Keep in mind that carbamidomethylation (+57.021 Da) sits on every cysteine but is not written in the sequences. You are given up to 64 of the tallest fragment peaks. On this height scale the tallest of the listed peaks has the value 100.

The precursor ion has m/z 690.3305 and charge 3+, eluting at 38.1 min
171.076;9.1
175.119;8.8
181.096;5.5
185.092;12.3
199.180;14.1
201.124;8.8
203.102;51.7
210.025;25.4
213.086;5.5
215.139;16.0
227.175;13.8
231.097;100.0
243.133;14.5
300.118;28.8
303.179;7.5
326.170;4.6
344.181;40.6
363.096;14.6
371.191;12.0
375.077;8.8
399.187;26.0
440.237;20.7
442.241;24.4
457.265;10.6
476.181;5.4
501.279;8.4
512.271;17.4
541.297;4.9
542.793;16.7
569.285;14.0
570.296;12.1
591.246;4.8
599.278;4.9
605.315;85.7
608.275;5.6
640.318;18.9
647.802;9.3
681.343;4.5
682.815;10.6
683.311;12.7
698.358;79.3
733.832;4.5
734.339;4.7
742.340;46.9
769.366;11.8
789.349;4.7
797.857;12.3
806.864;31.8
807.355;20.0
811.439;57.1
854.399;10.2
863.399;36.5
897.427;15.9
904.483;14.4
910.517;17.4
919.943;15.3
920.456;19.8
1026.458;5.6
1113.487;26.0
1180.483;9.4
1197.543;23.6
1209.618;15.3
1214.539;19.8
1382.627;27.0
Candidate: TEILETPATSEQEAEHQR (prob. 0.99)
PTMs: none
Intensity explained: 54%
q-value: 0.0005
Protein match: Ras GTPase-activating-like protein IQGAP1 (IQGAP1, P46940)
Location: 1405-1422
Taxon: Homo sapiens
Peptide ends: one end was not made by the enzyme
Order not fixed by the main ion series: T1-E2, P7-A8
Identified fragments:
b2	231.10
a2	203.10
y13²⁺	742.34
b3	344.18
y15²⁺	863.40
y14²⁺	806.86
y12	1382.63
y9	1113.49
ETPA internal	399.19
y3	440.24
y10	1214.54
y5	640.32
EI-CO internal	215.14
y7	897.43
y16²⁺	919.94
EI internal	243.13
IL-CO internal	199.18
y4	569.29
IL internal	227.18
y12-NH3²⁺	683.31
y14-H2O²⁺	797.86
TPAT internal	371.19
y6	769.37
b4	457.27
y12-H2O²⁺	682.82
y15-H2O²⁺	854.40
y1	175.12
y2	303.18
y8	1026.46
b2-H2O	213.09
y13-NH3²⁺ 13C	734.34
b3-H2O	326.17
y13-NH3²⁺	733.83

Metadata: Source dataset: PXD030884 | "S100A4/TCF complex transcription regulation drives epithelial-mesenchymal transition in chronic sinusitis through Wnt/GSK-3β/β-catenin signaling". Species of origin: Homo sapiens. Conditions of this sample: material: nasal mucosa tissue; clinical group: chronic rhinosinusitis. Proteins were proteolysed with trypsin. Data were collected with HCD fragmentation on Q Exactive HF.